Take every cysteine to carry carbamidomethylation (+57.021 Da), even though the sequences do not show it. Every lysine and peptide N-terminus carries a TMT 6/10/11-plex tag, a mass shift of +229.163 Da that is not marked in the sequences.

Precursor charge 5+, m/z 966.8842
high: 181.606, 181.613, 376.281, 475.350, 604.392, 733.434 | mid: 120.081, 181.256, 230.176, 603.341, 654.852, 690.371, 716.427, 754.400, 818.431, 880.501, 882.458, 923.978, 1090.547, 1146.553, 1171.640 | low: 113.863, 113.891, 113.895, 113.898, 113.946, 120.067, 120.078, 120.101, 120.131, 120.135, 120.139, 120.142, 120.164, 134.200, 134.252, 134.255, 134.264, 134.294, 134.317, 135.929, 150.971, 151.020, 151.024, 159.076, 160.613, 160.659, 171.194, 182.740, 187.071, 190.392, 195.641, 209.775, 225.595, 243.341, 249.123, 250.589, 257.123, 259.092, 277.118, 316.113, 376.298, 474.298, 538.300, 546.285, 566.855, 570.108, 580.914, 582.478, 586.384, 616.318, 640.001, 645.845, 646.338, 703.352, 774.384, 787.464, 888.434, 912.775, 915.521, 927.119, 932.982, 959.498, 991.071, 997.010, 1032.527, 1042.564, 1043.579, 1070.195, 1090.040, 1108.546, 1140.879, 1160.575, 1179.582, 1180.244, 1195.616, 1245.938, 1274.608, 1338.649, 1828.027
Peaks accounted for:
| m/z | ion |
|---|---|
| 120.081 | imm(F) |
| 159.076 | internal AD-CO |
| 187.071 | internal AD |
| 249.123 | internal EF-CO |
| 259.092 | internal EE |
| 277.118 | internal EF |
| 316.113 | internal DAE |
| 376.281 | y1+ |
| 474.298 | b2+ |
| 475.350 | y2+ |
| 586.384 | y3-H2O+ |
| 603.341 | b3+ |
| 604.392 | y3+ |
| 645.845 | b9-H2O++ |
| 646.338 | b9-NH3++ |
| 654.852 | b9++ |
| 690.371 | b10++ |
| 703.352 | internal KDDD |
| 716.427 | b4+ |
| 733.434 | y4+ |
| 754.400 | b11++ |
| 787.464 | b5+ |
| 818.431 | b12++ |
| 880.501 | y5+ |
| 882.458 | b13++ |
| 915.521 | b6+ |
| 923.978 | b14-H2O++ |
| 932.982 | b14++ |
| 959.498 | b15-H2O++ |
| 997.010 | b16++ |
| 1032.527 | b17++ |
| 1043.579 | b7+ |
| 1090.040 | b18++ |
| 1090.547 | b18++ M+1 |
| 1108.546 | y27+++ |
| 1146.553 | b28+++ |
| 1171.640 | b8+ |
| 1179.582 | b29+++ |
| 1195.616 | y8+ |
| 1274.608 | b32+++ |
Sequence: LMEIAQQQHAQQQTAGADAS[+27.9949]ANNAKDDDVVDAEFEEVK
Posterior probability: 0.75

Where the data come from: Species sampled: Escherichia coli. Experimental condition: strain: DH5-alpha; material: cell lysate digest; medium: LB broth. The proteins underwent trypsin digestion. Run on Orbitrap Fusion, fragmented with HCD.